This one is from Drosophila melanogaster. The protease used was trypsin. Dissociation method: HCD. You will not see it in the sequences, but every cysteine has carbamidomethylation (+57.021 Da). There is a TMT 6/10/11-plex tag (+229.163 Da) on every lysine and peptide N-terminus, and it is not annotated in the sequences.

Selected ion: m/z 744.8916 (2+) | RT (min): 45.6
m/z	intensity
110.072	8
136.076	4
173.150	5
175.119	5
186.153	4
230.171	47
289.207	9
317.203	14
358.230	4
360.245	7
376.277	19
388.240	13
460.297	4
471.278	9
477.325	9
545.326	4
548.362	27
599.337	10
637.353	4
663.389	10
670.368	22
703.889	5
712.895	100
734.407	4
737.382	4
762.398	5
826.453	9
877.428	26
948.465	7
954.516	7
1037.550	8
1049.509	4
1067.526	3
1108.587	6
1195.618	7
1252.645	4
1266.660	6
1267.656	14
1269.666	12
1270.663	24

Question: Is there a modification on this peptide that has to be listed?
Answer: Yes, it carries oxidation on M3.

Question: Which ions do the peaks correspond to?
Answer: 376.277 (y1 +K) | 477.325 (y2 +T) | 548.362 (y3 +A) | 663.389 (y4 +D) | 826.453 (y5 +Y) | 954.516 (y6 +Q) | 317.203 (b1 +S) | 388.240 (b2 +A) | 460.297 (y2-NH3) | 1037.550 (y7-CH4SO) | 1108.587 (y8-CH4SO) | 471.278 (b3-CH4SO) | 599.337 (b4-CH4SO) | 762.398 (b5-CH4SO) | 877.428 (b6-CH4SO) | 948.465 (b7-CH4SO) | 1049.509 (b8-CH4SO) | 289.207 (a1) | 360.245 (a2) | 712.895 (precursor-CH4SO 2+) | 136.076 (Y immonium) | 230.171 (tag ion)

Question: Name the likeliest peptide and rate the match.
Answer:
1. SAM(ox)QYDATK 0.99

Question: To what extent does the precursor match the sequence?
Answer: theoretical_mz=744.8921; error=-0.6 ppm.

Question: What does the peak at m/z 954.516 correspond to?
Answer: You are looking at y6 at m/z 954.516, which corresponds to the last 6 residues (QYDATK), charge 1+.